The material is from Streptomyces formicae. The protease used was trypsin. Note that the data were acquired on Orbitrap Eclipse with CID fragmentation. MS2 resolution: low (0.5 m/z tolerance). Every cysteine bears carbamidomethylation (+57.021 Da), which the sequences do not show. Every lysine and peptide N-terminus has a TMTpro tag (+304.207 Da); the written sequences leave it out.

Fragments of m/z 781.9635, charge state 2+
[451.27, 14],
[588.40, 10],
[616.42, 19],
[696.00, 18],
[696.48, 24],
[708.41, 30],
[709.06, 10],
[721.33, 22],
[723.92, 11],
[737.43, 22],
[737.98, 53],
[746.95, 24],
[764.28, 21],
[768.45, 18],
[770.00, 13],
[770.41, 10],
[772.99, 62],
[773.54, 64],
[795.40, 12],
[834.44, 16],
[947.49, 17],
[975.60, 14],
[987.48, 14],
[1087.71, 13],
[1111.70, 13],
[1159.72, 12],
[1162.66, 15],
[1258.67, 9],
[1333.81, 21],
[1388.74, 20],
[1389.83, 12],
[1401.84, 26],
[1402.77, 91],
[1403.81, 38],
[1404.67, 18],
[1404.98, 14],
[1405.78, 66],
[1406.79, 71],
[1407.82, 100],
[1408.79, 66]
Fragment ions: 616.42 is y5+ | 1087.71 is y10+ | 721.33 is b5+ | 834.44 is b6+ | 947.49 is b7+ | 1162.66 is b9+ | 1388.74 is b11+ | 1258.67 is b10-NH3+ | 772.99 is precursor-H2O++ | 1389.83 is b11+ isotope
Top hit: GNSGTILSQLLR
Certainty: 0.99
Chemical formula: C61[13C]7H120N18[15N]2O21
Theoretical neutral mass: 1561.9112 Da
Intensity explained: 18%
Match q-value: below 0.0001
Source protein: Dihydroxyacetone kinase family protein (KY5_5746, A0A291QH07)
Protein's organism: Streptomyces formicae
Observed mass: 1561.912 Da
Residues the ladder does not order: G1-N2, S3-T5, S8-Q9